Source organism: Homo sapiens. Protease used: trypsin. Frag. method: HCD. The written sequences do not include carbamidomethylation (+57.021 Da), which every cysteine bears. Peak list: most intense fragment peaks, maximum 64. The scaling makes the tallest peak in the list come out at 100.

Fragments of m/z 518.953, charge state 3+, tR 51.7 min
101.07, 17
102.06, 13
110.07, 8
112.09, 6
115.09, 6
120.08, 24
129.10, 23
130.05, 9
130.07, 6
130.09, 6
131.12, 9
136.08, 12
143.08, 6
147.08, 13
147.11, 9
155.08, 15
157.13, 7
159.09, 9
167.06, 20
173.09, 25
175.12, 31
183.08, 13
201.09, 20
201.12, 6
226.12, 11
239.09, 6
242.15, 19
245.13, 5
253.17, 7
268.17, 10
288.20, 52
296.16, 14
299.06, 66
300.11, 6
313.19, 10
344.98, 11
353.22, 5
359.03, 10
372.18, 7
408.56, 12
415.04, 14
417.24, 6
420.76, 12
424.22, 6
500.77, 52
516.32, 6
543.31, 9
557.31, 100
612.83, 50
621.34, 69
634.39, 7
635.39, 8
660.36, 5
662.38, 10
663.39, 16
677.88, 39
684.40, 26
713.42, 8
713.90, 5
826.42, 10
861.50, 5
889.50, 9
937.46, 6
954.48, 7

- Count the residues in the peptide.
  It has 13 residues.

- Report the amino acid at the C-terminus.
  Arginine (R)

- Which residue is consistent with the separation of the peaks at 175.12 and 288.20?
  Spacing 113.08 -> leucine or isoleucine (L/I), residue mass 113.08.

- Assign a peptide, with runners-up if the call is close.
  EALQLCRPAVELR, firm, 99%

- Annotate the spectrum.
  101.07 is immonium Q; 102.06 is a_1; 112.09 is immonium R-NH3; 173.09 is a_2; 175.12 is y_1; 183.08 is b_2-H2O; 201.09 is b_2; 242.15 is internal LQ; 268.17 is internal PAV; 288.20 is y_2; 296.16 is b_3-H2O; 313.19 is internal ALQ; 417.24 is y_3; 420.76 is y_7²⁺; 424.22 is b_4-H2O; 500.77 is y_8²⁺; 516.32 is y_4; 557.31 is y_9²⁺; 612.83 is y_10-NH3²⁺; 621.34 is y_10²⁺; 677.88 is y_11²⁺; 684.40 is y_6

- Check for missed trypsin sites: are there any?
  Missed cleavages: none.

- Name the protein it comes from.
  NACHT domain- and WD repeat-containing protein 1 (NWD1, Q149M9), residues 789 to 801.

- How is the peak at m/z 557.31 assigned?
  m/z 557.31 is labelled y_9²⁺, which refers to the last 9 residues (LCRPAVELR), charge 2+.

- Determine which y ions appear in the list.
  y1, y2, y3, y4, y6, y7, y8, y9, y10 and y11.